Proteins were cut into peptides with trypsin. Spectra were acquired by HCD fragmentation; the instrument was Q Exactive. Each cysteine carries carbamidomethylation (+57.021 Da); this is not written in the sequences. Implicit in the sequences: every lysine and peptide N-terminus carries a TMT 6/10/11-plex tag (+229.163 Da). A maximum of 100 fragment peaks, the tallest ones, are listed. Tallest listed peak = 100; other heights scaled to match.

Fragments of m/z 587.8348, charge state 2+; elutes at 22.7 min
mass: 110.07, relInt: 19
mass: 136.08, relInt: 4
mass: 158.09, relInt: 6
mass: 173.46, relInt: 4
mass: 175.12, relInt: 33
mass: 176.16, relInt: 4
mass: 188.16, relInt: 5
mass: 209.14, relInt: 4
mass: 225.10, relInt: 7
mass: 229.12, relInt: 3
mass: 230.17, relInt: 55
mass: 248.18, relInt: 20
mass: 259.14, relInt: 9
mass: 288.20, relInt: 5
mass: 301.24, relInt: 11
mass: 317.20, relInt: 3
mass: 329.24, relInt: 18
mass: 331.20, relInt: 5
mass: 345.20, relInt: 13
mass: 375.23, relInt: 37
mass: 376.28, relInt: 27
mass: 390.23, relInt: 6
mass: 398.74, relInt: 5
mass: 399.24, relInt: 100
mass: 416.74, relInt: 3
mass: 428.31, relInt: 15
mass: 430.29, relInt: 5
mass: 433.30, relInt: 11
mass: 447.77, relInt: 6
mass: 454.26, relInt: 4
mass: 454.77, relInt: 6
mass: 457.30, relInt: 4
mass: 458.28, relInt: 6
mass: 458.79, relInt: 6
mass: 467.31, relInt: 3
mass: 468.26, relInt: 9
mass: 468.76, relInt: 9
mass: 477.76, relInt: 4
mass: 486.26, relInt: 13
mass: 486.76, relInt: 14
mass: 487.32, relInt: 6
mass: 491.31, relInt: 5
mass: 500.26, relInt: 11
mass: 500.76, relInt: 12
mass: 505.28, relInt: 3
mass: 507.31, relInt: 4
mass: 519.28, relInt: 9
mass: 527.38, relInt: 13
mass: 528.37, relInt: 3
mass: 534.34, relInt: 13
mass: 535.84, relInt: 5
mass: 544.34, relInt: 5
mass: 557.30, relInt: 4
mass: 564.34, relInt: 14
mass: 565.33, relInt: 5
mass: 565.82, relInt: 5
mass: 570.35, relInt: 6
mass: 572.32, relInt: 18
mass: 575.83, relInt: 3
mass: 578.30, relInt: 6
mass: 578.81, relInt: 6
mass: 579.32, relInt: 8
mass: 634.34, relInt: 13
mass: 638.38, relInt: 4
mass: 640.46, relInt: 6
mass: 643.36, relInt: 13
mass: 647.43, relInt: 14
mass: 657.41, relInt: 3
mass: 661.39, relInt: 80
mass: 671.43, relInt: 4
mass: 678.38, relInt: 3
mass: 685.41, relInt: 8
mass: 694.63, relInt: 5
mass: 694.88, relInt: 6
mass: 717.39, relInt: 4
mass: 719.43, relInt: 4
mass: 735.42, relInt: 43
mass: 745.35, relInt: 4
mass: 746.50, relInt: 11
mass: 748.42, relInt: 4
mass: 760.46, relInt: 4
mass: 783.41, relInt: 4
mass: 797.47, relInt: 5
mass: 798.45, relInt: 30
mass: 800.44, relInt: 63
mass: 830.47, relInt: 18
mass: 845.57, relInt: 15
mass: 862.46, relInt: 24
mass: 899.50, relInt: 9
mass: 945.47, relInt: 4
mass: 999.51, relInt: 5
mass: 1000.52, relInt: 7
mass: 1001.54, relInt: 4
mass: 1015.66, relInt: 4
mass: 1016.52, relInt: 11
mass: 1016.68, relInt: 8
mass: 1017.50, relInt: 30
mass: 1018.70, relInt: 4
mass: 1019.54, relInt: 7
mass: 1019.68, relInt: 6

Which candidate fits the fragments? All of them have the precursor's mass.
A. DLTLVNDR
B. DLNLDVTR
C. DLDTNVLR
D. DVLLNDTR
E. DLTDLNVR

The answer is B. Matched b and y ions by option: 5 for A, 10 for B, 6 for C, 4 for D and 5 for E.

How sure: almost certain
Assignments: 175.12 y1, 375.23 y3, 717.39 y6, 830.47 y7, 345.20 b1, 458.28 b2, 572.32 b3, 685.41 b4, 800.44 b5, 899.50 b6, 158.09 y1-NH3, 259.14 y2-NH3, 783.41 b5-NH3, 317.20 a1, 430.29 a2, 579.32 parent-NH3^2, 230.17 cleaved tag
Further peaks fit a co-eluting peptide: VVVITGK (2+, m/z 587.40): 376.28 y1, 428.31 b2, 433.30 y2, 527.38 b3, 534.34 y3, 640.46 b4, 647.43 y4, 845.57 y6